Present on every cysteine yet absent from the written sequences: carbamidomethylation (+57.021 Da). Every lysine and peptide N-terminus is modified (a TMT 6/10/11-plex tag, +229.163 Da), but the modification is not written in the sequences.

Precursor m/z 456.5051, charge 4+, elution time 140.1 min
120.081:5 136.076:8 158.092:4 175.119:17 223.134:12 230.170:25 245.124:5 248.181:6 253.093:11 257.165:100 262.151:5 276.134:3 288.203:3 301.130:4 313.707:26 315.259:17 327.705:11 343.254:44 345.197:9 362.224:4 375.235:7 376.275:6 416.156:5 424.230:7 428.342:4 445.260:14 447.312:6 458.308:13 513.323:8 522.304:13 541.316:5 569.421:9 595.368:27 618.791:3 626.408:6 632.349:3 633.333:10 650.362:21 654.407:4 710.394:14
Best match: IILEDYHDHGLLR, probability 99%
Modified residues: only the fixed ones; Chemical formula: C80[13C]4H132N21[15N]O23; Monoisotopic mass: 1821.9940 Da; Precursor error: -1.5 ppm; Bonds covered: 8 of 12; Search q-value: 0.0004; Protein: Triggering receptor expressed on myeloid cells 1 (TREM1, Q9NP99); Organism: Homo sapiens; Precursor neutral mass: 1821.991 Da
Assigned peaks:
120.081 5 n/a
136.076 8 Y immonium
158.092 4 y1-NH3
175.119 17 y1
223.134 12 n/a
230.170 25 whole tag
245.124 5 n/a
248.181 6 n/a
253.093 11 n/a
257.165 100 n/a
262.151 5 n/a
276.134 3 n/a
288.203 3 y2
301.130 4 n/a
313.707 26 n/a
315.259 17 a1
327.705 11 n/a
343.254 44 b1
345.197 9 n/a
362.224 4 n/a
375.235 7 n/a
376.275 6 n/a
416.156 5 int. DYH
424.230 7 y7^2+
428.342 4 a2
445.260 14 n/a
447.312 6 n/a
458.308 13 y4
513.323 8 n/a
522.304 13 n/a
541.316 5 n/a
569.421 9 b3
595.368 27 y5
618.791 3 y10-H2O^2+
626.408 6 n/a
632.349 3 n/a
633.333 10 n/a
650.362 21 n/a
654.407 4 n/a
710.394 14 y6

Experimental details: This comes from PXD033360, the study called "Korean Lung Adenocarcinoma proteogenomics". Source species: Homo sapiens. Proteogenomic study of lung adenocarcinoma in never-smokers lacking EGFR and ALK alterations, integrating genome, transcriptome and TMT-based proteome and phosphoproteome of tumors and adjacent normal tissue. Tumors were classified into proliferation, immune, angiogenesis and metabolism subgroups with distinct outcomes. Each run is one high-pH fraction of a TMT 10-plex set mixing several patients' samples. Sample details: material: lung tissue; clinical group: never-smoker lung adenocarcinoma without EGFR or ALK alteration; extract: tryptic peptides, high-pH reversed-phase fraction, global proteome; fraction: 18. The digest was prepared with trypsin. Acquired on Q Exactive with HCD.